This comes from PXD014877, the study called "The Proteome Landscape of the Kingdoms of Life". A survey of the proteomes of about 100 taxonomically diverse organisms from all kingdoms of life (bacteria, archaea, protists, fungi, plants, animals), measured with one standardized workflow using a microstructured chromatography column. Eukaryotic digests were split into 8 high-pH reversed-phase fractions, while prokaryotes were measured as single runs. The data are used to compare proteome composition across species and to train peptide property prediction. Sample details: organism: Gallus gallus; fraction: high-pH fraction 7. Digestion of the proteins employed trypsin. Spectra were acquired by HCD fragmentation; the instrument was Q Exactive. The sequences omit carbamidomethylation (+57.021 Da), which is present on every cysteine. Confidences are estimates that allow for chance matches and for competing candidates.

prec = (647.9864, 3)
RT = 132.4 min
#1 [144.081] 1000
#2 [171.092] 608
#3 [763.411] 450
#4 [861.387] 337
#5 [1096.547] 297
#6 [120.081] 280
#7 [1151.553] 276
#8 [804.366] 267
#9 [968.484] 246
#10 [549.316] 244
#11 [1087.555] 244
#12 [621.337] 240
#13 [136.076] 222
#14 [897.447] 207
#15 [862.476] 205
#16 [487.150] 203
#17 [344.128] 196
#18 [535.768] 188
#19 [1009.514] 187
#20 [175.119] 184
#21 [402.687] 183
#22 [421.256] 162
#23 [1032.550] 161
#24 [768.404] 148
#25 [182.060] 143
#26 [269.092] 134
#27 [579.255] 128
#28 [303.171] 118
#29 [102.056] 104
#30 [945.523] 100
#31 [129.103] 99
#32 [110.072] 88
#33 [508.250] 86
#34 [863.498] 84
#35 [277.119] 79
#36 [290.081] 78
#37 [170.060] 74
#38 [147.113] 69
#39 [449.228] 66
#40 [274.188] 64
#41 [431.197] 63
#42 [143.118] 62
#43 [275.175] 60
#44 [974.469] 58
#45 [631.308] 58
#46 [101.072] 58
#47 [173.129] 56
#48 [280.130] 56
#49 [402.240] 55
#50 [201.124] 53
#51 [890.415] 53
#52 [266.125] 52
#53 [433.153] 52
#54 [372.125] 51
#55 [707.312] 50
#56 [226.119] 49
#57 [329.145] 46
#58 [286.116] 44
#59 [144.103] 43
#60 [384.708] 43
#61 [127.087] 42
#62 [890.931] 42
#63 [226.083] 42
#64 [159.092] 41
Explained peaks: 101.072 is imm(Q), 102.056 is imm(E), 110.072 is imm(H), 120.081 is imm(F), 129.103 is y1-H2O, 147.113 is y1, 266.125 is b2, 384.708 is b6²⁺, 402.687 is y7²⁺, 431.197 is y8²⁺, 433.153 is internal-ACSN, 449.228 is b7²⁺, 508.250 is b4, 579.255 is y5, 621.337 is b5, 707.312 is y6, 768.404 is b6, 804.366 is y7, 861.387 is y8, 897.447 is b7, 968.484 is b8, 974.469 is y9
Best hit: HQLEIFEALGPQACSNK
Assignment confidence: 0.99
Modifications: only the fixed ones
Theoretical neutral mass: 1940.9414 Da
Mass error: -2.1 ppm
Explained intensity: 31%
Cleavages seen: 11 of 16
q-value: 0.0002
Organism: Gallus gallus
Neutral mass: 1940.937 Da
Residues the ladder does not order: H1-Q2, L3-E4, A13-N16